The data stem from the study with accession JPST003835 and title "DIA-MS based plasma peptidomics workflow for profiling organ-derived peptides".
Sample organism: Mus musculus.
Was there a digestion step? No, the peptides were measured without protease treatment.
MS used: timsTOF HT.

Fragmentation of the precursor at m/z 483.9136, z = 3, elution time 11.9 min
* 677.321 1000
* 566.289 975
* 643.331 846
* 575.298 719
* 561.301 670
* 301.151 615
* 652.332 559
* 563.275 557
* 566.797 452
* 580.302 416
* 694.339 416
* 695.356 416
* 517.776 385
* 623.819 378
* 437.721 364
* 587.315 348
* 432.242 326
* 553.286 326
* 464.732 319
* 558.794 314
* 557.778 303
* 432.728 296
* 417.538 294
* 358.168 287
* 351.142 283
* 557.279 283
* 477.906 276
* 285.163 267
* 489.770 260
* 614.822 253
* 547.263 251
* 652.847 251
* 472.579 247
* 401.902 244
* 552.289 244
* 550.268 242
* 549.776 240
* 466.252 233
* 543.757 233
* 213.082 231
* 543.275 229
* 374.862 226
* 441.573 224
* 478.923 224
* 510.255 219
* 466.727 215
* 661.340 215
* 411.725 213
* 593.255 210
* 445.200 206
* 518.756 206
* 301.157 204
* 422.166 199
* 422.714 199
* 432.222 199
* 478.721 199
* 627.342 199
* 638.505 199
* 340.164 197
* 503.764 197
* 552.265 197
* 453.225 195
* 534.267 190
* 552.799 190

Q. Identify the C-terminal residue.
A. It is glutamine (Q).

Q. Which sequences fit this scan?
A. RQFMNKSLSGPGQ
Confidence: 0.99
Also possible: none in contention

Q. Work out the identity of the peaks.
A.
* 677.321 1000 b5+
* 566.289 975 b10-H2O++
* 643.331 846 b12-H2O++
* 575.298 719 b10++
* 561.301 670 none
* 301.151 615 y3+
* 652.332 559 b12++
* 563.275 557 b4+
* 566.797 452 none
* 580.302 416 none
* 694.339 416 none
* 695.356 416 none
* 517.776 385 none
* 623.819 378 b11++
* 437.721 364 b7-H2O++
* 587.315 348 none
* 432.242 326 b3+
* 553.286 326 none
* 464.732 319 none
* 558.794 314 none
* 557.778 303 none
* 432.728 296 none
* 417.538 294 none
* 358.168 287 y4+
* 351.142 283 none
* 557.279 283 none
* 477.906 276 precursor-H2O+++
* 285.163 267 b2+
* 489.770 260 none
* 614.822 253 b11-H2O++
* 547.263 251 none
* 652.847 251 none
* 472.579 247 none
* 401.902 244 none
* 552.289 244 none
* 550.268 242 none
* 549.776 240 none
* 466.252 233 none
* 543.757 233 none
* 213.082 231 none
* 543.275 229 none
* 374.862 226 none
* 441.573 224 none
* 478.923 224 none
* 510.255 219 none
* 466.727 215 none
* 661.340 215 none
* 411.725 213 none
* 593.255 210 none
* 445.200 206 y5+
* 518.756 206 none
* 301.157 204 none
* 422.166 199 none
* 422.714 199 none
* 432.222 199 none
* 478.721 199 none
* 627.342 199 none
* 638.505 199 none
* 340.164 197 y4-H2O+
* 503.764 197 none
* 552.265 197 none
* 453.225 195 none
* 534.267 190 none
* 552.799 190 none

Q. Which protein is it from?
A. Actin-related protein 2/3 complex subunit 3 (Arpc3, Q9JM76), residues 166 to 178.

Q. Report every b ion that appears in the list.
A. b2, b3, b4, b5, b10, b11 and b12.

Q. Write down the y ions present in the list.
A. y3, y4 and y5.